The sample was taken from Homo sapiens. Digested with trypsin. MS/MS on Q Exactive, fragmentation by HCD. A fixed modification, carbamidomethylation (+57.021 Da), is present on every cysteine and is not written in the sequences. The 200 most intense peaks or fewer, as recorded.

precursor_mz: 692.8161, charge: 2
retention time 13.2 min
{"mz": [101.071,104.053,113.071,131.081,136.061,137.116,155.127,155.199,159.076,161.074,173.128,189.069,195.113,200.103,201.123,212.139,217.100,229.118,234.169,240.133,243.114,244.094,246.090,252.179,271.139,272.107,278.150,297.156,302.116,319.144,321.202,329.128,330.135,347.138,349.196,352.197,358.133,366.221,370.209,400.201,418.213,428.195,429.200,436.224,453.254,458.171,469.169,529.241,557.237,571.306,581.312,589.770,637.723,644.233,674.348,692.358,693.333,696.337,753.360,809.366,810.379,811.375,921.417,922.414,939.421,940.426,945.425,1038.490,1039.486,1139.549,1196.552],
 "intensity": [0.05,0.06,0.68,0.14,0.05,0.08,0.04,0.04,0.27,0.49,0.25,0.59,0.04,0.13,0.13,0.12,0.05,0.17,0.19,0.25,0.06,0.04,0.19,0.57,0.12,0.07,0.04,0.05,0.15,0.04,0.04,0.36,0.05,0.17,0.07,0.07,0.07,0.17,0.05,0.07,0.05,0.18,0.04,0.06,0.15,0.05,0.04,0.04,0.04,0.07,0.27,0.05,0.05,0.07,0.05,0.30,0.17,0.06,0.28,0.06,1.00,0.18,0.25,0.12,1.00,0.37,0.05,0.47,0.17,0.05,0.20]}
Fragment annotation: y1 +K[Label:13C(6)15N(2)] = 155.127 | y2 +P = 252.179 | y3 +N = 366.221 | y4 +S = 453.254 | y5 +Q = 581.312 | y6 +D = 696.337 | y7 +G = 753.360 | y8 +G = 810.379 | y9 +E = 939.421 | y10 +V = 1038.490 | y11 +T = 1139.549 | y12 +G = 1196.552 | b2 +GM = 189.069 | b3 +G = 246.090 | b4 +T = 347.138 | y1-H2O = 137.116 | y2-H2O = 234.169 | y3-NH3 = 349.196 | y4-NH3 = 436.224 | y9-H2O = 921.417 | b4-H2O = 329.128 | b5-H2O = 428.195 | b6-H2O = 557.237 | a2 = 161.074 | a4 = 319.144 | int GT-CO = 131.081 | int GT = 159.076 | int TV-CO = 173.128 | int TV = 201.123 | int VE = 229.118 | int DQ = 244.094 | int GGDQ = 358.133 | imm(Q) = 101.071 | imm(M) = 104.053 | b5-H2O isotope = 429.200 | y9-H2O isotope = 922.414 | y9 isotope = 940.426 | y10 isotope = 1039.486
Best match: GMGTVEGGDQSNPK[Label:13C(6)15N(2)] (confident, 99%)
PTMs: a heavy SILAC label on K14 | Chemical formula: C48[13C]6H89N15[15N]2O23S | Monoisotopic mass: 1383.6180 Da | Mass error: -0.2 ppm | Matched intensity: 73% | Backbone bonds with an ion: 12 of 13 | Measured neutral mass: 1383.618 Da